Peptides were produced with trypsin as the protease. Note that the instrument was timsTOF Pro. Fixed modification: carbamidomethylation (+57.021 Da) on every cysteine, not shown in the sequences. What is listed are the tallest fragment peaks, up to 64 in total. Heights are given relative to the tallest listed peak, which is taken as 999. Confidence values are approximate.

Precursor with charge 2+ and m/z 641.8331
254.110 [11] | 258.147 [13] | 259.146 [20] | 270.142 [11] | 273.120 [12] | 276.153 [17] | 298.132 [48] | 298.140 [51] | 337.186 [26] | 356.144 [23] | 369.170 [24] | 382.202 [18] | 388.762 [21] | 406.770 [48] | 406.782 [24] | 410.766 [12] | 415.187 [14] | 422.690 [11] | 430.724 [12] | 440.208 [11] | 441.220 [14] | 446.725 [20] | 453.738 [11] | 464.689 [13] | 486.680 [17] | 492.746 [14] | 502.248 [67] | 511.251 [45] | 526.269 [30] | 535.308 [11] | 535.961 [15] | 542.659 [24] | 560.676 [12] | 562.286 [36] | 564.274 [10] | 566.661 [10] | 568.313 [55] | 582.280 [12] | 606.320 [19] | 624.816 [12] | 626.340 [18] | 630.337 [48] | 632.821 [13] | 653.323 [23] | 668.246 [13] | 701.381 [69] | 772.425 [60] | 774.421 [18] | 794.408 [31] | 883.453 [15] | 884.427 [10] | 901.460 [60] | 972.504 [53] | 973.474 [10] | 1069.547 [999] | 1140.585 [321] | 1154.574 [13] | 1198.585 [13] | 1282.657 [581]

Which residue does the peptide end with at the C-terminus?
Arginine, written R.

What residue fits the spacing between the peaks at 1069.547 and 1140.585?
The gap equals 71.038 and corresponds to alanine (A), which has a residue mass of 71.037.

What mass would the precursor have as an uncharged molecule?
From (m/z − 1.00728) × 2 we get 1281.652 Da.

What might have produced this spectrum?
* AAAPAERGPTWR, 99%

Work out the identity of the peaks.
298.140  int. PAE
382.202  b5
511.251  b6
526.269  y9-H2O++
562.286  y10-NH3++
606.320  y11++
632.821  precursor-H2O++
772.425  y6
883.453  y7-H2O
884.427  y7-NH3
901.460  y7
972.504  y8
1069.547  y9
1140.585  y10
1282.657  precursor

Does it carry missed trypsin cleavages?
Missed sites: 1, after R7.

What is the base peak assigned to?
Assignment for m/z 1069.547: y9, i.e. the last 9 residues (PAERGPTWR), charge 1+.

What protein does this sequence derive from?
Conserved hypothetical membrane protein (CCNA_02921, A0A0H3CBS8), residues 29 to 40.

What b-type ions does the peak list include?
b5 and b6.